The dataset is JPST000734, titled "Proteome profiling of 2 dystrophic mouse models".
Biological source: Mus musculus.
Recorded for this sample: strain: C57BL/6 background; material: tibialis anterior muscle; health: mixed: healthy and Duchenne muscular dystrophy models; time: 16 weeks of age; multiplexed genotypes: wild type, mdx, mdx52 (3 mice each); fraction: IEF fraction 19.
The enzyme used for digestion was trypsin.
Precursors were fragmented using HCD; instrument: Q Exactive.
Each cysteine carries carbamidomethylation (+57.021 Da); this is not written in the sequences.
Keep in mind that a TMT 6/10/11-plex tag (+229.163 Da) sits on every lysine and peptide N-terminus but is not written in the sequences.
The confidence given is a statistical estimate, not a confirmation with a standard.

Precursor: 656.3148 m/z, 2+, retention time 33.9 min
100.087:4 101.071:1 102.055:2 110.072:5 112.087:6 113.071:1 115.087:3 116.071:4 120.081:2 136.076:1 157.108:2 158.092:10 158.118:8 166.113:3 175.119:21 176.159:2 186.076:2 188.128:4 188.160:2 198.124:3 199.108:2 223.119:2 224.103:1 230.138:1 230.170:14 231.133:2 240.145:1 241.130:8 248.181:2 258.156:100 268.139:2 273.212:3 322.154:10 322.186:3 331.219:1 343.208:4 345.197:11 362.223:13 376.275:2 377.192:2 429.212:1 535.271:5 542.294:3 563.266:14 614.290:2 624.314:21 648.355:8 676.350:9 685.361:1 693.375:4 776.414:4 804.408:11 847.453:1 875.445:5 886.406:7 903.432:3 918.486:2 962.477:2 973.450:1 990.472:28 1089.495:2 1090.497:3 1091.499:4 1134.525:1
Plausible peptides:
1) DW[+31.9898]LQADM[+15.9949]R: 90%
Elemental formula: C52[13C]4H87N14[15N]O19S | Monoisotopic mass: 1310.6128 Da | Bond coverage: 7 of 7 | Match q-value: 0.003 | Protein match: Solute carrier family 12 member 2 (Slc12a2, P55012) | Position in protein: 884-891 | Taxon: Mus musculus | Measured neutral mass: 1310.615 Da | Order not shown by the fragments: none
Ions assigned: 101.071 -> imm Q, 112.087 -> imm R-NH3, 157.108 -> y1-H2O, 158.092 -> y1-NH3, 175.119 -> y1, 230.170 -> whole tag, 258.156 -> y2-CH4SO, 322.154 -> y2, 345.197 -> b1, 535.271 -> a2, 563.266 -> b2, 624.314 -> prec-CH4SO^2, 648.355 -> a3, 676.350 -> b3, 685.361 -> y6-CH4SO, 776.414 -> a4, 804.408 -> b4, 847.453 -> a5, 875.445 -> b5, 903.432 -> y7-CH4SO, 962.477 -> a6, 973.450 -> b6-NH3, 990.472 -> b6